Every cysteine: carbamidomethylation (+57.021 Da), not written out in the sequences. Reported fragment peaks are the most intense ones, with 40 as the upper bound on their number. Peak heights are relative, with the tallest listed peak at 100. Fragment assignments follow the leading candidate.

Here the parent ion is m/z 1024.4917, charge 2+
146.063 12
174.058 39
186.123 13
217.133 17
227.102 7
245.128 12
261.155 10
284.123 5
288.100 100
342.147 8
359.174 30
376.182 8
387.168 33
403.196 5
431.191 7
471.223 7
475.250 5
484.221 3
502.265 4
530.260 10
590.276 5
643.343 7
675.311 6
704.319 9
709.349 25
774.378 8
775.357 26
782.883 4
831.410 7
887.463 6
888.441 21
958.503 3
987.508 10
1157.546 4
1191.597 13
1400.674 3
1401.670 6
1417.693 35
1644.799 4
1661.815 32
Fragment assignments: 146.063 [a1], 174.058 [b1], 217.133 [int(PF-CO)], 227.102 [int(PE)], 245.128 [int(PF)], 261.155 [y2], 284.123 [int(PEG)], 288.100 [b2], 359.174 [a3], 376.182 [y3], 387.168 [b3], 431.191 [int(FPEG)], 471.223 [int(PFPE)], 475.250 [y4], 484.221 [b4], 530.260 [int(PEGFV)], 590.276 [y5], 643.343 [int(PEGFVI)], 675.311 [int(PFPEGF)], 704.319 [y6], 709.349 [y13++], 775.357 [y7], 782.883 [y14++], 831.410 [y15++], 888.441 [y8], 987.508 [y9], 1191.597 [y11], 1400.674 [y13-NH3], 1417.693 [y13], 1644.799 [y15-NH3], 1661.815 [y15]
What it could be: {"[Acetyl]-MNVPFPEGFVIANDVDNK": "99%"}
Modifications: acetylation on the N-terminus
Monoisotopic mass: 2046.9721 Da
Taxon: Homo sapiens
Measured neutral mass: 2046.969 Da
Order not shown by the fragments: P6-E7, G8-F9, N17-K18

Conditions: The biological material was derived from Homo sapiens. Ions fragmented via HCD.